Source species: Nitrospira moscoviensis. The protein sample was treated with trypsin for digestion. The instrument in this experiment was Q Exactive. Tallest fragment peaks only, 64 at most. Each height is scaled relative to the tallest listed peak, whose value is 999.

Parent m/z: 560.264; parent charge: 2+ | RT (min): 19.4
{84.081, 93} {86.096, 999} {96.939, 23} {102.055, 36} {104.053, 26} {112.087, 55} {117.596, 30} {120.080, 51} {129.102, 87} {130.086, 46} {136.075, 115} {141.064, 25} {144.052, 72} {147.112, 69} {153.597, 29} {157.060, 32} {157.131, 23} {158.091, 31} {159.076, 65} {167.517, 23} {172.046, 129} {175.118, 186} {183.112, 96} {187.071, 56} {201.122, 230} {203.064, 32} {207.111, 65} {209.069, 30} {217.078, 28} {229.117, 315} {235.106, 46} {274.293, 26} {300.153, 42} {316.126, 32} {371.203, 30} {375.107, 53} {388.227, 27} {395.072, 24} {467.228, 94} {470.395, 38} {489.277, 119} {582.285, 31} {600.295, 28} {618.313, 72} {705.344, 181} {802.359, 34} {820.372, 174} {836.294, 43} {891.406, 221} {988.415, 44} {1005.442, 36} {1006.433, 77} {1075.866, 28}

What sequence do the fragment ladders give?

Precursor at m/z 560.264 and 2+, hence neutral mass 1118.513 Da.

Stepping through the y ions from the C-terminus, beginning from water plus a proton (19.018):
y1 175.118: +156.100 = R
y3 388.227: +213.109 = perhaps G + R, or N + V (order unknown)
y4 489.277: +101.050 = T
y5 618.313: +129.036 = E
y6 705.344: +87.031 = S
y7 820.372: +115.028 = perhaps D
y8 891.406: +71.034 = A
y9 1006.433: +115.027 = D
From the last y ion up to MH+: 113.09 = L/I

b ladder as read from the N-terminus, with a proton (1.007) as the base:
b2 229.117: +228.110 = perhaps D + L/I, or E + V, or M + P (order unknown)
b3 300.153: +71.036 = A

Together the steps give LDA[gap 115.028]SET[gap 213.109]R, with each open stretch written as its mass. I and L are not distinguished.

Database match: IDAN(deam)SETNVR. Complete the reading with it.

115.028 Da is N(deam), whose residues add up to 115.027.
213.109 Da is NV, whose residues add up to 213.111.
Its calculated mass is 1118.520 Da, and the precursor gives 1118.513.

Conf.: very high
Fragment ions:
y(1): 175.12
y(3): 388.23
y(4): 489.28
y(5): 618.31
y(6): 705.34
y(7): 820.37
y(8): 891.41
y(9): 1006.43
b(2): 229.12
b(3): 300.15
y(1)-NH3: 158.09
y(3)-NH3: 371.20
y(7)-H2O: 802.36
y(9)-H2O: 988.42
a(2): 201.12
int DA-CO: 159.08
int DA: 187.07
int N(deam)S: 203.06
int SE: 217.08
Imm-L/I: 86.10
Imm-E: 102.06
Imm-R-NH3: 112.09